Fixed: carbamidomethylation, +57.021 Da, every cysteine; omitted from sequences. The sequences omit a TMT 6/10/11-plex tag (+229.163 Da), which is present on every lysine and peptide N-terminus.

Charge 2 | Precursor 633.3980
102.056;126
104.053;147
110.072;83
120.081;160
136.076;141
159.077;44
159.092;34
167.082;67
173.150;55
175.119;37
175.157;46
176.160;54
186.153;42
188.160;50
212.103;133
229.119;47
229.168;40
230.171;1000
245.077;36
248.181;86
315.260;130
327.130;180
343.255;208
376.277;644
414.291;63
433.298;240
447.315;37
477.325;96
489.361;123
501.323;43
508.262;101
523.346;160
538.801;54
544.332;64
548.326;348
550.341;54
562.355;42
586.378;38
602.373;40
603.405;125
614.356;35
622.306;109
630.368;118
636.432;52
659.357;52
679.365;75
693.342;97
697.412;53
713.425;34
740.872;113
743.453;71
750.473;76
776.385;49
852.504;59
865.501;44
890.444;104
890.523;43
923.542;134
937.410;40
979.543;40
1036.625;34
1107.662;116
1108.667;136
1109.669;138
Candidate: IASEIFK
ID confidence: 99%
PTMs: only the fixed ones; Molecular formula: C54[13C]8H102N10[15N]2O15; Monoisotopic mass: 1264.7797 Da; Mass error: +1.4 ppm; Intensity explained: 43%; Bond coverage: 6 of 6; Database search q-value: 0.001; Organism: Oreochromis niloticus; Order not shown by the fragments: none
Annotation: {"cleaved tag": 230.171, "y1": 376.277, "b1": 343.255, "y2": 523.346, "F immonium": 120.081, "y6": 923.542, "a1": 315.260, "E immonium": 102.056, "b4": 630.368, "b5": 743.453, "b2": 414.291, "y5": 852.504, "y3": 636.432, "b3": 501.323, "b6": 890.523, "a4": 602.373}

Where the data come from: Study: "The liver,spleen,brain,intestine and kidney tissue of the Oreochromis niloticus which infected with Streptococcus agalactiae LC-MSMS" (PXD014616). The sample was sourced from Oreochromis niloticus niloticus. Recorded for this sample: fraction: 5. Proteolytic enzyme: trypsin. Acquired on Q Exactive with HCD.